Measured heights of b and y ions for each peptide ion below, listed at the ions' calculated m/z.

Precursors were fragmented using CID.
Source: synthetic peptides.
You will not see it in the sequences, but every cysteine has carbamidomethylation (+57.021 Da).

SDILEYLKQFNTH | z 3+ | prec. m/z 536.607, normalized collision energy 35
156.077[1] y1
186.087[1] y3²⁺
203.066[7] b2
257.124[1] y2
316.150[9] b3
323.651[1] y5²⁺
371.167[2] y3
387.698[4] y6²⁺
429.234[4] b4
444.240[3] y7²⁺
481.763[2] b8²⁺
518.236[6] y4
525.772[8] y8²⁺
545.793[1] b9²⁺
558.277[3] b5
590.293[38] y9²⁺
619.327[1] b10²⁺
646.835[92] y10²⁺
676.348[1] b11²⁺
703.377[100] y11²⁺
721.340[1] b6
726.872[1] b12²⁺
760.891[6] y12²⁺
774.389[1] y6
834.424[3] b7
887.473[1] y7
962.519[1] b8
1050.537[1] y8
1090.578[1] b9
1179.579[1] y9
1237.646[1] b10

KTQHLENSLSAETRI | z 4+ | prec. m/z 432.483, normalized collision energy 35
132.102[1] y1
195.129[1] y3²⁺
203.455[1] b5³⁺
230.150[1] b2
246.470[1] b6³⁺
248.137[1] b4²⁺
259.650[3] y4²⁺
284.484[1] b7³⁺
288.203[4] y2
304.679[2] b5²⁺
313.495[16] b8³⁺
351.189[14] b9³⁺
358.208[1] b3
369.201[2] b6²⁺
389.251[44] y3
403.879[4] b11³⁺
426.222[1] b7²⁺
457.241[1] y12³⁺
469.738[100] b8²⁺
480.576[4] b13³⁺
495.267[2] b4
495.764[2] y9²⁺
499.927[1] y13³⁺
518.293[58] y4
526.280[61] b9²⁺
532.609[12] b14³⁺
569.796[37] b10²⁺
589.330[19] y5
605.315[10] b11²⁺
608.352[1] b5
669.836[2] b12²⁺
676.362[35] y6
685.357[1] y12²⁺
720.360[1] b13²⁺
737.394[1] b6
749.386[1] y13²⁺
789.446[1] y7
798.410[1] b14²⁺
799.910[1] y14²⁺
851.437[1] b7
876.479[1] y8
938.469[1] b8
990.521[1] y9
1051.553[1] b9

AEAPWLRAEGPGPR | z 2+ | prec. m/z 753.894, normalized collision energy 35
272.124[1] b3
272.172[1] y2
329.193[1] y3
342.177[1] y7²⁺
369.177[1] b4
412.724[1] b7²⁺
420.228[1] y8²⁺
426.246[2] y4
448.243[1] b8²⁺
483.267[19] y5
512.764[1] b9²⁺
541.275[1] b10²⁺
555.256[1] b5
569.809[1] y10²⁺
589.801[1] b11²⁺
612.310[1] y6
618.312[3] b12²⁺
618.336[3] y11²⁺
653.854[100] y12²⁺
668.340[1] b6
683.347[4] y7
718.376[1] y13²⁺
824.441[6] b7
839.448[1] y8
895.478[1] b8
952.532[1] y9
1024.521[15] b9
1081.542[2] b10
1178.595[1] b11
1235.617[1] b12
1235.664[1] y11
1306.702[1] y12
1332.670[1] b13

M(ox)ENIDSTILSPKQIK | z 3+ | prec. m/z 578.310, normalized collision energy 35
260.197[2] y2
277.085[8] b2
307.205[2] y5²⁺
350.721[9] y6²⁺
388.255[1] y3
391.128[7] b3
407.263[4] y7²⁺
463.805[8] y8²⁺
504.212[9] b4
514.329[12] y9²⁺
516.350[2] y4
613.403[7] y5
615.359[62] y11²⁺
619.239[2] b5
671.901[38] y12²⁺
673.337[4] b12²⁺
700.435[10] y6
706.271[1] b6
728.922[100] y13²⁺
737.366[3] b13²⁺
793.443[21] y14²⁺
793.908[21] b14²⁺
807.319[2] b7
813.519[10] y7
920.403[2] b8
926.603[3] y8
1027.651[1] y9
1033.487[1] b9
1114.683[1] y10
1120.519[1] b10
1229.710[1] y11
1345.667[1] b12

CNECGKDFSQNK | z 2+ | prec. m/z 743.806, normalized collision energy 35
261.156[29] y2
275.081[8] b2
375.139[4] b6²⁺
389.214[21] y3
404.123[39] b3
462.233[3] y8²⁺
476.246[62] y4
506.187[6] b8²⁺
542.248[24] y9²⁺
564.154[19] b4
606.769[35] y10²⁺
613.732[22] b10²⁺
621.176[24] b5
623.315[100] y5
663.791[26] y11²⁺
670.753[25] b11²⁺
738.342[38] y6
749.271[3] b6
864.297[83] b7
866.437[14] y7
923.458[33] y8
1011.366[42] b8
1083.489[51] y9
1098.398[15] b9
1212.531[26] y10
1226.457[25] b10
1340.499[25] b11

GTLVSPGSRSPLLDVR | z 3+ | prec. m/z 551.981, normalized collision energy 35
159.076[1] b2
175.119[1] y1
195.111[1] y3²⁺
272.160[4] b3
274.187[9] y2
308.195[1] y5²⁺
356.721[1] y6²⁺
371.229[12] b4
389.214[1] y3
428.238[1] b9²⁺
458.261[9] b5
471.754[4] b10²⁺
478.288[1] y8²⁺
502.298[2] y4
520.280[2] b11²⁺
555.314[1] b6
576.822[2] b12²⁺
598.841[44] y11²⁺
612.335[1] b7
615.382[1] y5
633.364[2] b13²⁺
642.357[100] y12²⁺
690.878[7] b14²⁺
691.891[61] y13²⁺
699.367[1] b8
712.435[3] y6
740.412[1] b15²⁺
748.433[26] y14²⁺
799.467[1] y7
855.468[1] b9
942.500[1] b10
955.568[1] y8
1039.553[1] b11

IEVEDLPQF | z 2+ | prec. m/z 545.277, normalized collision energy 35
166.086[16] y1
243.134[6] b2
294.145[3] y2
342.202[5] b3
391.198[100] y3
471.245[27] b4
504.282[22] y4
586.272[20] b5
619.309[7] y5
699.356[89] b6
748.351[6] y6
796.409[4] b7
847.420[6] y7
924.467[48] b8
976.462[1] y8